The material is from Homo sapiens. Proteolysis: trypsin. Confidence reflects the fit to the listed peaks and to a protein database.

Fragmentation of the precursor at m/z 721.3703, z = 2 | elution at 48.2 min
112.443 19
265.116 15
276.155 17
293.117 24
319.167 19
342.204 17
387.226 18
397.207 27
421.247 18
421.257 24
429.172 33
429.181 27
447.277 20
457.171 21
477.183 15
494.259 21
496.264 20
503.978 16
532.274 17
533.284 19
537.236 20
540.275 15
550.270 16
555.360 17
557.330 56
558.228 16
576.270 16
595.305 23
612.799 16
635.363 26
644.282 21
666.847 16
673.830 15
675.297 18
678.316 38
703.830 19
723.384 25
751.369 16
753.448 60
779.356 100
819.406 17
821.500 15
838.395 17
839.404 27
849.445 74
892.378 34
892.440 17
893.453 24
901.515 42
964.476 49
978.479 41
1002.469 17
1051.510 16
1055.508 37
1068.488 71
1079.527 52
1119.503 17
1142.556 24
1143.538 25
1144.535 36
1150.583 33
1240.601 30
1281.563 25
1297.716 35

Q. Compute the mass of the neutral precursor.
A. 1440.726 Da [(m/z − 1.00728) × 2].

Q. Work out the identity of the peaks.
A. 779.356: y6, 678.316: y5, 1055.508: y8, 1142.556: y9, 893.453: b8, 387.226: b4, 892.440: y7, 532.274: b5-H2O, 612.799: y10-NH3^2

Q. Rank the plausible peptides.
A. LSVSYITEEC(+57.02)LK [99%]

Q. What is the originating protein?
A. Ubiquitin-protein ligase E3C (UBE3C, Q15386), residues 386 to 397.

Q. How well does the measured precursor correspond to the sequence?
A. The m/z should be 721.3658 in theory, so the error is +6.2 ppm.